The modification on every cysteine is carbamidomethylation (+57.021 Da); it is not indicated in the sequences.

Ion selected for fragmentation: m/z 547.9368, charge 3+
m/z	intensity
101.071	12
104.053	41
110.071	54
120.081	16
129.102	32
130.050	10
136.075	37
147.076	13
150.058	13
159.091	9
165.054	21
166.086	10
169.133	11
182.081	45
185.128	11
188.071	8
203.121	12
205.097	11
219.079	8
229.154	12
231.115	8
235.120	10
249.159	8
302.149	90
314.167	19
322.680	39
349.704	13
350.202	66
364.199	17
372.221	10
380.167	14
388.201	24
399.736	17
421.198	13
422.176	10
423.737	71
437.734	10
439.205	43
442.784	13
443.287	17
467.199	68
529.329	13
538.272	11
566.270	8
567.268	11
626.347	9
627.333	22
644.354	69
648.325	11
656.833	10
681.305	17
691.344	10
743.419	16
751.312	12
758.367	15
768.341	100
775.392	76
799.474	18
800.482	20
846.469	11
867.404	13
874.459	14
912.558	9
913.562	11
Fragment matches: y6 = 768.341 | y2 = 302.149 | b6 = 775.392 | b5 = 644.354 | SNQH internal = 467.199 | H immonium = 110.071 | y3 = 439.205 | M immonium = 104.053 | b5^2 = 322.680 | b6^2 = 388.201 | b5-NH3 = 627.333 | b5-NH3^2 = 314.167 | y5 = 681.305 | b6-NH3 = 758.367 | b7 = 874.459 | NQH internal = 380.167 | b4 = 529.329 | y7 = 867.404 | y3-H2O = 421.198 | MV-CO internal = 203.121 | Q immonium = 101.071 | y6-NH3 = 751.312 | b9^2 = 538.272 | y1 = 205.097 | y4 = 567.268 | a7 = 846.469 | b7^2 = 437.734 | HP internal = 235.120 | W immonium = 159.091 | b5-H2O = 626.347 | MV internal = 231.115
Top candidate: KRIMDMVSNQHPW
Posterior probability: 0.99
Mods: none
Formula: C71H112N22O19S2
Source protein: Glutamine synthetase (GLUL, P15104)
Protein's organism: Homo sapiens
Termini: one end was not made by the enzyme
Order not shown by the fragments: K1-M4

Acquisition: The sample comes from Homo sapiens. Conditions of this sample: material: prefrontal cortex, sarkosyl-insoluble filament extract; clinical group: FTLD-TDP type C; extract: sarkosyl-insoluble, chymotrypsin digest; fraction: 2. Cleavage enzyme: chymotrypsin. Run on Q Exactive Plus, fragmented with HCD.